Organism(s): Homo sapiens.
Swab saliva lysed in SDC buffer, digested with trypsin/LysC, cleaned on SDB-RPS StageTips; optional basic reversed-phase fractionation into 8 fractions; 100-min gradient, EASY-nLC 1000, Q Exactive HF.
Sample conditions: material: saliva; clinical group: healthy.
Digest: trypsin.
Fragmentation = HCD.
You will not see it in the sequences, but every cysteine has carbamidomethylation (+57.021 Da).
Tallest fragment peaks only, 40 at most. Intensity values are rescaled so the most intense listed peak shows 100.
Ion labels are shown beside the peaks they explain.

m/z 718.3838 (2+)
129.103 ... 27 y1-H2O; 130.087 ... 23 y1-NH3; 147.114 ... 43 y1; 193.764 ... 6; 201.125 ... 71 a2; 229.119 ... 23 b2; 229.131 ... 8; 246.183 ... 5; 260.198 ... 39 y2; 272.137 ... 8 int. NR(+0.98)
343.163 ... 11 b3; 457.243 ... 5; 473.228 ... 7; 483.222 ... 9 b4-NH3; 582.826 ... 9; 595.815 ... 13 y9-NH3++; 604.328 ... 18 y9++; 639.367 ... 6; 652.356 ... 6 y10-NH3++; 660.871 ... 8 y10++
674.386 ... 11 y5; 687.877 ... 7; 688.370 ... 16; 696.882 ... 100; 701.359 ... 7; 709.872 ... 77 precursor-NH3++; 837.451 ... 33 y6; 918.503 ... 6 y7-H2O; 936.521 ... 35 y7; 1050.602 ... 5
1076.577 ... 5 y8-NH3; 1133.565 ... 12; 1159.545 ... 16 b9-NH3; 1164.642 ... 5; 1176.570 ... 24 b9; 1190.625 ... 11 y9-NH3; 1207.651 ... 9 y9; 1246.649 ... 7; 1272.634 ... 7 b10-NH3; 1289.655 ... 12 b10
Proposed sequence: DINR(+0.98)VYREELK - probable, 90%; alternatively DIN(+0.98)RVYREELK - unlikely, 5%
Modifications: citrullination on R4 | Calculated monoisotopic mass: 1434.7467 Da | Intensity explained: 73% | Bond coverage: 8 of 10 | Organism: Homo sapiens | Neutral mass: 1434.753 Da